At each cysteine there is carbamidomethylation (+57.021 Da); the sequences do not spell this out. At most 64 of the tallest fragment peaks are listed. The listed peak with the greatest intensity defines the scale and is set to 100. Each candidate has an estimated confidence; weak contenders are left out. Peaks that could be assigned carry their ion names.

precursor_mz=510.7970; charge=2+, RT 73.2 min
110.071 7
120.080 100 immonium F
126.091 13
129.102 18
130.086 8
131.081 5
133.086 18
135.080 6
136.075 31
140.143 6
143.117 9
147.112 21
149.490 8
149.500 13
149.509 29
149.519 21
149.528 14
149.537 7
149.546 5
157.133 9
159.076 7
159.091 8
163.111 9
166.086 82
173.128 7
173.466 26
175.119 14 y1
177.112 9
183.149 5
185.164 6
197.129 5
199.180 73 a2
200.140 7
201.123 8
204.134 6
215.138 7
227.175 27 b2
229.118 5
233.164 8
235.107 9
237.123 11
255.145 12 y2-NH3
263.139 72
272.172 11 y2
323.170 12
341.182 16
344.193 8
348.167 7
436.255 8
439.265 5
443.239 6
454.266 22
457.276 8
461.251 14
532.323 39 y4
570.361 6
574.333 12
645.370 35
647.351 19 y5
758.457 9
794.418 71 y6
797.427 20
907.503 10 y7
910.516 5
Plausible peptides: {"ILFDFLPR": "99%"}
Modified residues: none | Theoretical neutral mass: 1019.5804 Da | Mass error: -0.9 ppm | Matched intensity: 34% | Cleavages seen: 6 of 7 | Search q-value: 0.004

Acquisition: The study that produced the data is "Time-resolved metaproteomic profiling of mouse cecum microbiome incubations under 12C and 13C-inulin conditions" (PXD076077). Cleaved with trypsin. Fragmentation: HCD; instrument: Orbitrap Fusion.